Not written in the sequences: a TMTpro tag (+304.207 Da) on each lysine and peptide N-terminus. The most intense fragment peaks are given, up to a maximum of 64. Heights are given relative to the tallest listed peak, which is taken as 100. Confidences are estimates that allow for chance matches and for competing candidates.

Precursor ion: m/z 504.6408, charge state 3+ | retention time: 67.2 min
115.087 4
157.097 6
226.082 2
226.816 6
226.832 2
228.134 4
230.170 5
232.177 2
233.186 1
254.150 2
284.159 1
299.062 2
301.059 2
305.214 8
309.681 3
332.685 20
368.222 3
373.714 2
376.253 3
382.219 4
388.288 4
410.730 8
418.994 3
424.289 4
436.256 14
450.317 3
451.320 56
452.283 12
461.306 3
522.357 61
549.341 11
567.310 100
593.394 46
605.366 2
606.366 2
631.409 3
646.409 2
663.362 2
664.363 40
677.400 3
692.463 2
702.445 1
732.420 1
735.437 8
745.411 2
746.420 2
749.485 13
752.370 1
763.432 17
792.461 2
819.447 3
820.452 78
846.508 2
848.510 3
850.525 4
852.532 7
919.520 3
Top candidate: FDPVGVAAK (confident, 99%)
Mods: only the fixed ones | Formula: C58[13C]14H116N12[15N]4O18 | Error: +0.1 ppm | Share of listed intensity explained: 76% | Bonds covered: 8 of 8 | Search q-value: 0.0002 | Measured neutral mass: 1510.901 Da | Stretches of unproven order: none
Peak labels: int(VG) 157.097, int(GVA) 228.134, int(PVG) 254.150, whole tag 305.214, a1+ 424.289, y1+ 451.320, b1+ 452.283, y2+ 522.357, b2+ 567.310, y3+ 593.394, b3+ 664.363, y4+ 692.463, a4+ 735.437, y5+ 749.485, b4+ 763.432, a5+ 792.461, b5+ 820.452, b6+ 919.520

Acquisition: Proteins were cut into peptides with trypsin. Source instrument: Orbitrap Fusion Lumos.